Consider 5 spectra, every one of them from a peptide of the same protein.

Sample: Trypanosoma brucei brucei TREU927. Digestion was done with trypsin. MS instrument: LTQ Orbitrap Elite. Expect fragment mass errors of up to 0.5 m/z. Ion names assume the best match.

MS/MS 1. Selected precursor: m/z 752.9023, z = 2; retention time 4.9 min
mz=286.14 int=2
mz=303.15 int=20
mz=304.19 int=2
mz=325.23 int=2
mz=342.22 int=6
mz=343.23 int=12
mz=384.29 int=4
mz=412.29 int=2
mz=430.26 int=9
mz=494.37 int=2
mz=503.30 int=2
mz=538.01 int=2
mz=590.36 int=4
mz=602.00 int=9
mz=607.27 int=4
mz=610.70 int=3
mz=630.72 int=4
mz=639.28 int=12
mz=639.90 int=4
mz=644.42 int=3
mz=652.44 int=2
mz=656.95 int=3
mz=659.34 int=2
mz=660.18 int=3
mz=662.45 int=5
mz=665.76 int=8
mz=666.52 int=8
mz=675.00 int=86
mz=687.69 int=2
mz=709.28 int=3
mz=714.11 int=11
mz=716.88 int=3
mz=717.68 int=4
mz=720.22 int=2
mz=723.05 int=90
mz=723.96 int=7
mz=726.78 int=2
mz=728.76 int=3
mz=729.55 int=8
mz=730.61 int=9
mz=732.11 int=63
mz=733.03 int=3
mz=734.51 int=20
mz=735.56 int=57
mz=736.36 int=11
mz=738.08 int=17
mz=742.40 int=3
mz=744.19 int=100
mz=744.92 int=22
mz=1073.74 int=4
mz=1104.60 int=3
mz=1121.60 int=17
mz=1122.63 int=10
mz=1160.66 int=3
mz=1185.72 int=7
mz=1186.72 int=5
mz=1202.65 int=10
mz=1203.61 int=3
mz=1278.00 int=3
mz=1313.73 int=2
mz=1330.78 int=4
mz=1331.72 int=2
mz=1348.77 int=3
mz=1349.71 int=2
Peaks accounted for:
- 303.15: y(2)
- 503.30: y(4)
- 590.36: y(5)
- 1121.60: y(10)
- 639.28: y(11)++
- 384.29: b(3)
- 1073.74: b(10)
- 1202.65: b(11)
- 602.00: b(11)++
- 1330.78: b(12)
- 665.76: b(12)++
- 286.14: y(2)-NH3
- 659.34: y(6)-H2O
- 1104.60: y(10)-NH3
- 1185.72: b(11)-NH3
- 1313.73: b(12)-NH3
- 744.19: prec-H2O++
- 1122.63: y(10) M+1
- 1186.72: b(11)-NH3 M+1
- 1203.61: b(11) M+1
- 1331.72: b(12) M+1
Ranked matches:
1) ARRPIFSSSAEQR, almost certain

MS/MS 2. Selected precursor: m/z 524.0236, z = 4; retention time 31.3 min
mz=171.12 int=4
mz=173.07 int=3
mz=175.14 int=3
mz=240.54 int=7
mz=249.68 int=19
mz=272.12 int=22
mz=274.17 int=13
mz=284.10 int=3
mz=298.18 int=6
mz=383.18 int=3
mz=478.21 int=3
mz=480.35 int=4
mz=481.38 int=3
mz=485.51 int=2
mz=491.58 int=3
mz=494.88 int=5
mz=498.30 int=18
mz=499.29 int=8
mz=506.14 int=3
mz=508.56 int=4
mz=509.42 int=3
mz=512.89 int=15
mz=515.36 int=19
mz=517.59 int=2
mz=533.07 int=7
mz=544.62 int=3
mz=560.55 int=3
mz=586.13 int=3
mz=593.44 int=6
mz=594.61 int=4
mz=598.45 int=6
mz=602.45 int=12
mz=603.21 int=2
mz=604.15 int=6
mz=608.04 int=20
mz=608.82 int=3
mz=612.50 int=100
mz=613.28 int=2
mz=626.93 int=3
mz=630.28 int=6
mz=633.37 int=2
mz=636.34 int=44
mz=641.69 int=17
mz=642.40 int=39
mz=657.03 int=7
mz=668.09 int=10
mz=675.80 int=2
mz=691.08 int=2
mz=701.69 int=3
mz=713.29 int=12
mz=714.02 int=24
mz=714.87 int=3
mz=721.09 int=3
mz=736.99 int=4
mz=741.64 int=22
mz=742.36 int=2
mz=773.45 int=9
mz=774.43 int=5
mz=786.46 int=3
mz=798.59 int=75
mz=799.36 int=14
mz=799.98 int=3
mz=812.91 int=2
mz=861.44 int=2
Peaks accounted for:
- 175.14: y(1)
- 272.12: y(2)
- 498.30: y(4)
- 249.68: y(4)++
- 612.50: y(5)
- 641.69: y(15)+++
- 171.12: b(2)
- 284.10: b(3)
- 668.09: b(11)++
- 741.64: b(12)++
- 798.59: b(13)++
- 608.04: b(15)+++
- 499.29: y(4) M+1
Ranked matches:
1) AVIIQYHHQPFFNPEPR, almost certain

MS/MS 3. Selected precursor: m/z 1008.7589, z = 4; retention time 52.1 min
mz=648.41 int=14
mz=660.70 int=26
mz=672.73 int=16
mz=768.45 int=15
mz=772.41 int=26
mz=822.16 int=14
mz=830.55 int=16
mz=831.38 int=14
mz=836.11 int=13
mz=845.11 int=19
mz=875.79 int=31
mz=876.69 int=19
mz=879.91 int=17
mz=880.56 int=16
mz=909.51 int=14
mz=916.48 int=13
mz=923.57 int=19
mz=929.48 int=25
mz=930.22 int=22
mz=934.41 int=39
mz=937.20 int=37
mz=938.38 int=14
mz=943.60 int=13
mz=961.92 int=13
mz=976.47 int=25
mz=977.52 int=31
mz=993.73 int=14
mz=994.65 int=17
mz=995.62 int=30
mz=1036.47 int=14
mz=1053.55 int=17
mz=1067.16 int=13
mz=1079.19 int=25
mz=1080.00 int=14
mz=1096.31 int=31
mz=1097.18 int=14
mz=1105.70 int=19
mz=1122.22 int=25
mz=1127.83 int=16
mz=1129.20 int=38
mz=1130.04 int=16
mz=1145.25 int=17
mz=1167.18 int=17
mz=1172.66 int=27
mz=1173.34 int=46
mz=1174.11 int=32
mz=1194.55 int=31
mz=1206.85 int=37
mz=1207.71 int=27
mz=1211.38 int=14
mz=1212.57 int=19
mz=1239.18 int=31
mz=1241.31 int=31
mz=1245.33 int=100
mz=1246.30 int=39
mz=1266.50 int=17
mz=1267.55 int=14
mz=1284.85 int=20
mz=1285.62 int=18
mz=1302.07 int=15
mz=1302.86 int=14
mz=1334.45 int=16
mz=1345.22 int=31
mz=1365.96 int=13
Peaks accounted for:
- 648.41: y(6)
- 875.79: y(9)
- 976.47: y(10)
- 1105.70: y(11)
- 1206.85: y(12)
- 1172.66: y(23)++
- 1241.31: y(24)++
- 1284.85: y(25)++
- 1334.45: y(26)++
- 909.51: b(7)
- 1266.50: b(10)
- 845.11: b(14)++
- 930.22: b(16)++
- 994.65: b(17)++
- 1345.22: b(24)++
- 1096.31: b(30)+++
- 1129.20: b(31)+++ or b(20)-H2O++
- 1245.33: b(22)++ or y(35)+++
- 876.69: y(9) M+1
- 1207.71: y(12) M+1
- 1267.55: b(10) M+1
Ranked matches:
1) WLTDHQQYGHVVSHGLETSVVDLSHTETGAVLTVSTK, almost certain

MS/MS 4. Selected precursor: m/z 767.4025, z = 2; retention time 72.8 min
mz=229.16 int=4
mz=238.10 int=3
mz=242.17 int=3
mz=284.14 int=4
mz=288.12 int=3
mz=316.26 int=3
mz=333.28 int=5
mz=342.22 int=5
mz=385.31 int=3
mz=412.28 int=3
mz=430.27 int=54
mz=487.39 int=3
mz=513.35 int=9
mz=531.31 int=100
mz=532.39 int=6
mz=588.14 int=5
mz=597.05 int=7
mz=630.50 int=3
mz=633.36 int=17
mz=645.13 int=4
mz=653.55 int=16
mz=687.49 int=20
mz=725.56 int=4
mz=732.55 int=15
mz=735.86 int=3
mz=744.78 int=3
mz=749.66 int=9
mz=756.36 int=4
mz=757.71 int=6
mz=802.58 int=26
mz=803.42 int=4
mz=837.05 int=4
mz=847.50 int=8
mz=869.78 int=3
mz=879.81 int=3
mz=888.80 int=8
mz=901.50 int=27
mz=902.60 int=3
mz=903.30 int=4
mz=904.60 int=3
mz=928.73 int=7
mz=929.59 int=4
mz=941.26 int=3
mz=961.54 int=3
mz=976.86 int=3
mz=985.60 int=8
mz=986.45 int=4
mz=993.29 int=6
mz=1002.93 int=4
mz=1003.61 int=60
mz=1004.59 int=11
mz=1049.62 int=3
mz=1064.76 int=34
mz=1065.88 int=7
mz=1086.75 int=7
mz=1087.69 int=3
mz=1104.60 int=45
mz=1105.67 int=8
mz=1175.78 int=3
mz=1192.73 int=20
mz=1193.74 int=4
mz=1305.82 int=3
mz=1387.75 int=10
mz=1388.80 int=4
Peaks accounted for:
- 333.28: y(2)
- 430.27: y(3)
- 531.31: y(4)
- 630.50: y(5)
- 687.49: y(6)
- 802.58: y(7)
- 901.50: y(8)
- 1064.76: y(9)
- 1192.73: y(10)
- 597.05: y(10)++
- 1305.82: y(11)
- 653.55: y(11)++
- 229.16: b(2)
- 342.22: b(3)
- 633.36: b(5)
- 732.55: b(6)
- 847.50: b(7)
- 904.60: b(8)
- 1003.61: b(9)
- 1104.60: b(10)
- 1387.75: b(12)
- 316.26: y(2)-NH3
- 412.28: y(3)-H2O
- 513.35: y(4)-H2O
- 985.60: b(9)-H2O
- 1086.75: b(10)-H2O
- 532.39: y(4) M+1
- 803.42: y(7) M+1
- 902.60: y(8) M+1
- 986.45: b(9)-H2O M+1
- 1004.59: b(9) M+1
- 1065.88: y(9) M+1
- 1105.67: b(10) M+1
- 1193.74: y(10) M+1
- 1388.80: b(12) M+1
Ranked matches:
1) DLLQYVDGVTPWK, almost certain

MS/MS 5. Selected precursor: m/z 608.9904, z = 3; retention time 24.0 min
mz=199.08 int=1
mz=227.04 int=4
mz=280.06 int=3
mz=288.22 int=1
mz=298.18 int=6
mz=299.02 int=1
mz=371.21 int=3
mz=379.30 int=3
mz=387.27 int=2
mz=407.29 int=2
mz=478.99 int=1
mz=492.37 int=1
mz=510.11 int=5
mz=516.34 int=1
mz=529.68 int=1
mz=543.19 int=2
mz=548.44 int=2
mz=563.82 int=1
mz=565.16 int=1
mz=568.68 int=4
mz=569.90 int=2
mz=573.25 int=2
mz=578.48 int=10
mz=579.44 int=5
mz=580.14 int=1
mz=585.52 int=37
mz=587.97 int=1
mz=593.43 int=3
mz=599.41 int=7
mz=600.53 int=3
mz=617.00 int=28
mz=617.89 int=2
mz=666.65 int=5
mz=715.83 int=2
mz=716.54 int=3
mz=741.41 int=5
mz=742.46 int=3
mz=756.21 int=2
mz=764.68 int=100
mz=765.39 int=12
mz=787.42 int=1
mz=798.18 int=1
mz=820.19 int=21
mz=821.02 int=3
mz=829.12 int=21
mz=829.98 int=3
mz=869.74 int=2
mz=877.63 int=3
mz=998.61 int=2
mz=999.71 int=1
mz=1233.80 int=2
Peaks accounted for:
- 741.41: y(6)
- 371.21: y(6)++
- 998.61: y(8)
- 568.68: y(9)++
- 379.30: y(9)+++
- 617.00: y(10)++
- 666.65: y(11)++
- 715.83: y(12)++
- 764.68: y(13)++
- 510.11: y(13)+++
- 829.12: y(14)++
- 877.63: y(15)++
- 585.52: y(15)+++
- 298.18: b(3)
- 593.43: b(6)
- 543.19: b(10)++
- 820.19: y(14)-H2O++
- 280.06: b(3)-H2O
- 742.46: y(6) M+1
- 999.71: y(8) M+1
Ranked matches:
1) APEPVVPHEQPQEVLR, almost certain

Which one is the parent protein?
Uncharacterized protein (30M24.380, Q586P5).

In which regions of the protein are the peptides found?
APEPVVPHEQPQEVLR (675-690), WLTDHQQYGHVVSHGLETSVVDLSHTETGAVLTVSTK (724-760), ARRPIFSSSAEQR (880-892), AVIIQYHHQPFFNPEPR (900-916), DLLQYVDGVTPWK (1098-1110).

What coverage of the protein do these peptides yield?
The peptides include 96 of the 1181 residues of the protein (8%).